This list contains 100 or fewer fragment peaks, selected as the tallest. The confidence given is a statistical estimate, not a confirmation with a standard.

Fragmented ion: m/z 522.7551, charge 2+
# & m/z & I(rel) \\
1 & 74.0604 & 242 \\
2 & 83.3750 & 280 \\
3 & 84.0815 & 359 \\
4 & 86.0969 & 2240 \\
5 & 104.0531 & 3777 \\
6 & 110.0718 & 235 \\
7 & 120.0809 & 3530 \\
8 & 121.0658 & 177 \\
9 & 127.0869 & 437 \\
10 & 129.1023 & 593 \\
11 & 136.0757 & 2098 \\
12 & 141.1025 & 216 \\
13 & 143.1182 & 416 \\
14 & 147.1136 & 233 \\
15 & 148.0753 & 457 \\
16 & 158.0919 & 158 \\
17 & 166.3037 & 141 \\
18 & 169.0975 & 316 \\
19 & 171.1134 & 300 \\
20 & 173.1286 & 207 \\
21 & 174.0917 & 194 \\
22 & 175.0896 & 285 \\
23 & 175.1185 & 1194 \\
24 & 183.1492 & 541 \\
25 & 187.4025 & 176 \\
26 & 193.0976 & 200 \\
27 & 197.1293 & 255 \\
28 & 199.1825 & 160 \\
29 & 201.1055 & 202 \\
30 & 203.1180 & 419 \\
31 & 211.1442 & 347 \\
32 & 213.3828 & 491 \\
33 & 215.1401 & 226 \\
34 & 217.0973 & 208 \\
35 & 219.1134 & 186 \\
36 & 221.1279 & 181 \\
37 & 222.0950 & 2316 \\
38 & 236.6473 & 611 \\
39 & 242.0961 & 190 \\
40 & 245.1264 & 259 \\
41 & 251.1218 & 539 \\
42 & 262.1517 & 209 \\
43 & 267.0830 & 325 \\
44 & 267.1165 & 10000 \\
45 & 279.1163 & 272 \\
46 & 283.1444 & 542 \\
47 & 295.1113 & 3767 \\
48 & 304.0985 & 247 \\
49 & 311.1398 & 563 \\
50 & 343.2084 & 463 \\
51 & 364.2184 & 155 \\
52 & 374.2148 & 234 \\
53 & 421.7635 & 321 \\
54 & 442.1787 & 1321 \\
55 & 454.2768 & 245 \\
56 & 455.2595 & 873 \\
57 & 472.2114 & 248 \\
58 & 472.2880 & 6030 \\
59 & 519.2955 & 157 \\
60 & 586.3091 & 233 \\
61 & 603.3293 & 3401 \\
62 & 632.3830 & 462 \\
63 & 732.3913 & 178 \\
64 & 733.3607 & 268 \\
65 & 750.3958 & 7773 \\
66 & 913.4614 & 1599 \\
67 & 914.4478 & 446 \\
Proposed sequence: MYFMPLSR [70%] or MYFMPISR [25%]
These differ only by I and L, which have the same mass.
Fragment annotation under the best match:
86.10	Imm-L/I
104.05	Imm-M
120.08	Imm-F
136.08	Imm-Y
158.09	y1-NH3
175.12	y1
183.15	internal-PL-CO
211.14	internal-PL
236.65	y4++
245.13	y2-NH3
251.12	internal-FM-CO
262.15	y2
267.12	a2
279.12	internal-FM
283.14	internal-YF-CO
295.11	b2
311.14	internal-YF
442.18	b3
454.28	y4-H2O
455.26	y4-NH3
472.29	y4
603.33	y5
732.39	y6-H2O
750.40	y6
913.46	y7

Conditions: Sample from Maribacter sp. MAR_2009_72. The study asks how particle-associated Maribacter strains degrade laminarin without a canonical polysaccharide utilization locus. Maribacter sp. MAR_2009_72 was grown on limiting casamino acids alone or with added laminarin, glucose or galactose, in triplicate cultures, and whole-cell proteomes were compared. The sample: strain: MAR_2009_72 (DSM 29384); material: cells; medium: HaHa_100V with 0.3 g/L casamino acids; treatment: galactose; dose: 2 g/L; time: harvest at OD600 0.25. Digest: trypsin. For these measurements the instrument was Q Exactive HF and fragmentation was done by HCD.